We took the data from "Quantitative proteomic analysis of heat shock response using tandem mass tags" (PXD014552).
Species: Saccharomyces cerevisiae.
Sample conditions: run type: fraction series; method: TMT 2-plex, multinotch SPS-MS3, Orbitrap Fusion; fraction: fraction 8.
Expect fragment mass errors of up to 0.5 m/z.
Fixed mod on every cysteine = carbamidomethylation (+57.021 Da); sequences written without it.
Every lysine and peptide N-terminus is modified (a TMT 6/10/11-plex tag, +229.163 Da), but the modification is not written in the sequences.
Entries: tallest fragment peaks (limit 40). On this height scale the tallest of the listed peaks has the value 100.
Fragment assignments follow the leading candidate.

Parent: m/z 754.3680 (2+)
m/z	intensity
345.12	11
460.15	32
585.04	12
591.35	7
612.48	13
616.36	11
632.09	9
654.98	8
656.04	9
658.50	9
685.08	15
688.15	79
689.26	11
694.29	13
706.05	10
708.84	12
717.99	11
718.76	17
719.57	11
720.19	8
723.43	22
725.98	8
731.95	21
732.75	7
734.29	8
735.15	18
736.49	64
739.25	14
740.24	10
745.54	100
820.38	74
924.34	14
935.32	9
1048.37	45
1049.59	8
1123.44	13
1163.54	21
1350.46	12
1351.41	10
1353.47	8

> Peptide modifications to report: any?
Nope.

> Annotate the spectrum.
820.38: y7
935.32: y8 +D
1048.37: y9 +L
1163.54: y10 +D
345.12: b1 +D
460.15: b2 +D
688.15: b4 +LD
1123.44: b8
745.54: prec-H2O 2+
689.26: b4 isotope

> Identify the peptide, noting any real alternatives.
DDLDTSCSPIR
Confidence: confident, 99%
Lower-ranked matches: none in contention

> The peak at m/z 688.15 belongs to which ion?
The signal at m/z 688.15 corresponds to b4, namely the first 4 residues (DDLD), charge 1+.

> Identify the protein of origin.
Phospholipid-transporting ATPase accessory subunit CDC50 (CDC50, P25656), residues 170 to 180.

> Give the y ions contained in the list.
y7, y8, y9 and y10.

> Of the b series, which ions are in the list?
b1, b2, b4 and b8.